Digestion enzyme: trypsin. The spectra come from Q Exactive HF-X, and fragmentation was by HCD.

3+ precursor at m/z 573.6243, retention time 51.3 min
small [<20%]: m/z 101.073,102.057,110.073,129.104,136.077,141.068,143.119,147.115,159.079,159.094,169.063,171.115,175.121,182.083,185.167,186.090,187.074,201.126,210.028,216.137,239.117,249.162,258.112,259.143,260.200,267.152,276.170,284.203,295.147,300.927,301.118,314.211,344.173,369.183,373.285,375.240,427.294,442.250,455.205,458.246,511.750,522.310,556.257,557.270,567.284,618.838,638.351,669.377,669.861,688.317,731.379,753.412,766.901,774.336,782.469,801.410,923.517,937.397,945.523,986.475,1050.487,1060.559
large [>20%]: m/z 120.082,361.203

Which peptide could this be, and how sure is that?
GEAGESKDYLFFVTR
Confidence: 0.99

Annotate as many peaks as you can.
120.082 is F immonium, 669.377 is y5, 522.310 is y4, 187.074 is b2, 159.079 is a2, 375.240 is y3, 175.121 is y1, 136.077 is Y immonium, 766.901 is y13++, 937.397 is b9, 731.379 is y12++, 1060.559 is y8, 276.170 is y2, 102.057 is E immonium, 782.469 is y6, 1050.487 is b10, 169.063 is b2-H2O, 945.523 is y7, 258.112 is b3, 638.351 is y10++, 259.143 is y2-NH3, 774.336 is b8